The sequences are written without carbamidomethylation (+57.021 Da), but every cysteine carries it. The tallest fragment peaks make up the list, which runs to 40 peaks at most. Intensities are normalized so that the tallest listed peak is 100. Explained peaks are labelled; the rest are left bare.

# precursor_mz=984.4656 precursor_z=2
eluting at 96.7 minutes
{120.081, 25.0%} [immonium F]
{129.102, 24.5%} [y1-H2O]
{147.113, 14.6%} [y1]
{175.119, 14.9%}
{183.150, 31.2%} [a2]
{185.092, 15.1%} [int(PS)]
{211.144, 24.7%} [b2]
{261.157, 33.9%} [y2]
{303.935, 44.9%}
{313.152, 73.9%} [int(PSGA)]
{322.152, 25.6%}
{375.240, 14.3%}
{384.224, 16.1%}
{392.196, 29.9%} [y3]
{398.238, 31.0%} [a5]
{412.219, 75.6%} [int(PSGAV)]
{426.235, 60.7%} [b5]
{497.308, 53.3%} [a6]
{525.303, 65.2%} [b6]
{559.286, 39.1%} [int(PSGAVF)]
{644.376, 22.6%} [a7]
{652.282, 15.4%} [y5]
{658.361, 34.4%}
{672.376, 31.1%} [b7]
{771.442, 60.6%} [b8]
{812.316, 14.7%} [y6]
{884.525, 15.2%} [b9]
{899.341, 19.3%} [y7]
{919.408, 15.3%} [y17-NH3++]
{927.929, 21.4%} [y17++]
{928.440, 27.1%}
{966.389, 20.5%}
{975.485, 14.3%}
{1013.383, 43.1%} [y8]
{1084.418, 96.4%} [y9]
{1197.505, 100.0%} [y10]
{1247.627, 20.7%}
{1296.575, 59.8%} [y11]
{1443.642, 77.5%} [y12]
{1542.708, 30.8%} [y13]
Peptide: LPSGAVFVIANSCMEMNK
Match probability: 0.90
Mods: only the fixed ones
Elemental formula: C84H138N22O26S3
Calculated mass: 1966.9315 Da
Error: -7.5 ppm
Share of listed intensity explained: 84%
Backbone bonds with an ion: 14 of 17
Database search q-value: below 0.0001
Protein: N-acetylgalactosamine kinase (Galk2, Q68FH4)
Species: Mus musculus

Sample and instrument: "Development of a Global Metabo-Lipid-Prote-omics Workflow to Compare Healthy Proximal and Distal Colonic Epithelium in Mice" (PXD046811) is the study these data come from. Source species: Mus musculus. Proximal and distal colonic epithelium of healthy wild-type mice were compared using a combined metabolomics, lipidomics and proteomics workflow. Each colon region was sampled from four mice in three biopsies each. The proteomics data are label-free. Sample details: genotype: wild type; health: healthy. The protease used was trypsin. These are HCD spectra acquired on Q Exactive HF-X.